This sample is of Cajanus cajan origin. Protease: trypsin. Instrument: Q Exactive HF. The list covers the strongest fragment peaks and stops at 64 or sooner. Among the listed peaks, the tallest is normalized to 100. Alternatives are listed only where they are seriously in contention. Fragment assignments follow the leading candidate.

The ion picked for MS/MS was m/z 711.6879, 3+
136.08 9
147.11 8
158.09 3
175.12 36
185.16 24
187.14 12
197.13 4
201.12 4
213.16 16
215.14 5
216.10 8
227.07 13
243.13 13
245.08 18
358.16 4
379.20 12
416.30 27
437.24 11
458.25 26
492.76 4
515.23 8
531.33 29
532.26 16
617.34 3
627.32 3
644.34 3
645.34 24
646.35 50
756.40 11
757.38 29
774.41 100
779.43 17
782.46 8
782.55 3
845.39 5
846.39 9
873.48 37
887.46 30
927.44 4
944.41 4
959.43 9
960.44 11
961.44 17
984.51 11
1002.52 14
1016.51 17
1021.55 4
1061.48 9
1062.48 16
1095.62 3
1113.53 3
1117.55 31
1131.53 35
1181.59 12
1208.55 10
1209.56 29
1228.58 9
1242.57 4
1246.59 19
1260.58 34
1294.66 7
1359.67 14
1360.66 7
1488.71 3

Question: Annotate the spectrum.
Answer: 158.09 -> y1-NH3; 175.12 -> y1; 215.14 -> internal-LE-CO; 216.10 -> internal-SQ; 227.07 -> internal-ED-H2O; 243.13 -> internal-LE; 245.08 -> internal-ED; 358.16 -> internal-LED; 379.20 -> y6-NH3(2+); 416.30 -> y3; 437.24 -> y7(2+); 492.76 -> y8-H2O(2+); 515.23 -> b5-NH3; 531.33 -> y4; 532.26 -> b5; 617.34 -> a6; 627.32 -> b6-H2O; 645.34 -> b6; 646.35 -> y5; 756.40 -> y6-H2O; 757.38 -> y6-NH3; 774.41 -> y6; 873.48 -> y7; 887.46 -> b8; 984.51 -> y8-H2O; 1002.52 -> y8; 1016.51 -> b9; 1113.53 -> b10-H2O; 1117.55 -> y9; 1131.53 -> b10; 1228.58 -> y10-H2O; 1242.57 -> b11-H2O; 1246.59 -> y10; 1260.58 -> b11; 1488.71 -> y12

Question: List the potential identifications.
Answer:
  KGMSQLELEDEVQDDLKR | 0.99
Further peaks fit a co-eluting peptide: KLC[+57.0215]LEPTSFTVK (2+), giving 147.11 -> y1; 644.34 -> b5; 779.43 -> y7; 1021.55 -> y9; 1181.59 -> y10